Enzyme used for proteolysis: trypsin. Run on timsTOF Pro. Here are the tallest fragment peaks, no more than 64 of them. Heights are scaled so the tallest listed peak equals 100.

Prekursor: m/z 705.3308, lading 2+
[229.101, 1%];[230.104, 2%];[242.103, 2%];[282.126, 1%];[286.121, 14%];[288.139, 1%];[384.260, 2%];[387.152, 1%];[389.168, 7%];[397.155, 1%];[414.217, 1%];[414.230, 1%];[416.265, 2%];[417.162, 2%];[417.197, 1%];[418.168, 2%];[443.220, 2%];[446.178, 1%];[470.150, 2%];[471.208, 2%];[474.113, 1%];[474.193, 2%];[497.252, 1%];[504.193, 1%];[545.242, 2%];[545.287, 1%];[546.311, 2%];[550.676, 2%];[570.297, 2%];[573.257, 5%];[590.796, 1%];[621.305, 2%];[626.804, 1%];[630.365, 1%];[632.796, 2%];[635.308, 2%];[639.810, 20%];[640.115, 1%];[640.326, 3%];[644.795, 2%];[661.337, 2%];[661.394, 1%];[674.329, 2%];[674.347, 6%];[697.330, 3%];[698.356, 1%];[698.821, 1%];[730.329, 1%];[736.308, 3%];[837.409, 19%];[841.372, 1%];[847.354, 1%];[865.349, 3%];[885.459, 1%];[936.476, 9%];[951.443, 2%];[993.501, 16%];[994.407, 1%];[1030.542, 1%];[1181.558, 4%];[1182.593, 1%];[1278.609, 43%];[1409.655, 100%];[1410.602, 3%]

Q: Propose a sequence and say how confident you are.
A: MPGMGVYEEQIR
Probability: 0.99

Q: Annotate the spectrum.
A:
- 1409.655: parent
- 1278.609: y11
- 639.810: y11 2+
- 837.409: y6
- 993.501: y8
- 286.121: b3
- 936.476: y7
- 389.168: a4
- 674.347: y5
- 573.257: b6
- 1181.558: y10
- 865.349: b8
- 736.308: b7
- 416.265: y3
- 417.162: b4
- 288.139: MGV internal
- 497.252: y8 2+
- 387.152: EEQ internal
- 994.407: b9
- 229.101: b2
- 847.354: b8-H2O

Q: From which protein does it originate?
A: Methyl-accepting chemotaxis protein (CCNA_00543, A0A0H3C4X3), residues 139 to 150.